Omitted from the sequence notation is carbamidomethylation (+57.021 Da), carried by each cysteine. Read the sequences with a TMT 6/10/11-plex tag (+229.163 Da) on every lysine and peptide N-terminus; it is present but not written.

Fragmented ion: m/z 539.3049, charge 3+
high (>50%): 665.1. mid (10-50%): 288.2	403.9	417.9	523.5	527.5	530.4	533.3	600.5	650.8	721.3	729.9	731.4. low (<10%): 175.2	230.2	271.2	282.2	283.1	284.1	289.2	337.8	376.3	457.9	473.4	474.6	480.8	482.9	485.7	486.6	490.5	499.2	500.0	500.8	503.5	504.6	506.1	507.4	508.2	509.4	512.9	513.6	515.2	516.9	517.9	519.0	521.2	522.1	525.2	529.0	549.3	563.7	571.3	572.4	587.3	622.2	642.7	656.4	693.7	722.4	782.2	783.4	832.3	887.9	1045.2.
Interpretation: KSCPNPGEIR
Estimated confidence: confident, 99%
Modified residues: only the fixed ones; Chemical formula: C63[13C]8H120N18[15N]2O20S; Theoretical neutral mass: 1614.8918 Da; Precursor mass error: +0.7 ppm; Backbone bonds with an ion: 6 of 9; Source protein: Complement decay-accelerating factor (CD55, P08174); Protein positions: 161-170; Taxon: Homo sapiens
Annotated peaks:
m/z 175.2: y1 +R
m/z 288.2: y2 +I
m/z 571.3: y5 +PGE
m/z 587.3: b1 +K
m/z 417.9: b3^2+ +SC
m/z 523.5: b5^2+ +PN
m/z 600.5: b7^2+ +PG
m/z 665.1: b8^2+ +E
m/z 721.3: b9^2+ +I
m/z 533.3: precursor-H2O^3+
m/z 572.4: y5 isotope

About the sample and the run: Origin (species): Homo sapiens. Recorded for this sample: run type: fraction series; material: hiPSC-derived pancreatic endocrine cells and adult pancreatic islets (mixed in TMT pool); extract: basic pH reversed-phase peptide fraction. The digesting enzyme was trypsin. Acquisition: CID on Orbitrap Fusion. Fragment m/z values are accurate only to about 0.5.